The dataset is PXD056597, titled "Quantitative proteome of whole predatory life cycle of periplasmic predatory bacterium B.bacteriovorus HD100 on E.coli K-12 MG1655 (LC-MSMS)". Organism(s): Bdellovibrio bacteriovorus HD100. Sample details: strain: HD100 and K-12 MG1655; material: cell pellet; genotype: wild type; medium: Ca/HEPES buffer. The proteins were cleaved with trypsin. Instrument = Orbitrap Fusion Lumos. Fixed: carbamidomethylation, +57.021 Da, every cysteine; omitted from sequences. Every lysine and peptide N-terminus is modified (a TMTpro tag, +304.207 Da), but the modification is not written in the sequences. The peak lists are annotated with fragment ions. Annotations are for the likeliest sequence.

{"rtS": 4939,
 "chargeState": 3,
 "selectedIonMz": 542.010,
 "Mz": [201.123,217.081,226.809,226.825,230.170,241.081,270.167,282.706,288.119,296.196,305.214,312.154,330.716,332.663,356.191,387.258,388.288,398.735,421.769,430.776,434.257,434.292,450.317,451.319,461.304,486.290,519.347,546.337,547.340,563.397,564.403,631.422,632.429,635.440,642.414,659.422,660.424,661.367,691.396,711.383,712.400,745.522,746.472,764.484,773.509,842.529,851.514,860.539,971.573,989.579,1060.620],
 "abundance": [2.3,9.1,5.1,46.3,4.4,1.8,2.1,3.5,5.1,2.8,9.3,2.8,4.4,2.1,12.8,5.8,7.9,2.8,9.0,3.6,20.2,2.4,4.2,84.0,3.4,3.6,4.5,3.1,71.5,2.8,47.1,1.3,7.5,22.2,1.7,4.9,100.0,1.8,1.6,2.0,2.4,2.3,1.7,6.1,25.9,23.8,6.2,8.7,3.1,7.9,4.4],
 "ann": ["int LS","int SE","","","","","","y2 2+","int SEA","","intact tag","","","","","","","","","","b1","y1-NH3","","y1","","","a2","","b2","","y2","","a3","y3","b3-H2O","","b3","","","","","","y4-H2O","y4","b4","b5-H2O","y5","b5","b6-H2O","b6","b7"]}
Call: ELILSEALK
Confidence: firm, 99%
Modified residues: only the fixed ones
Molecular formula: C62[13C]14H132N12[15N]4O21
Share of listed intensity explained: 76%
Cleavages seen: 8 of 8
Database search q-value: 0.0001
Organism: Bdellovibrio bacteriovorus
Observed mass: 1623.008 Da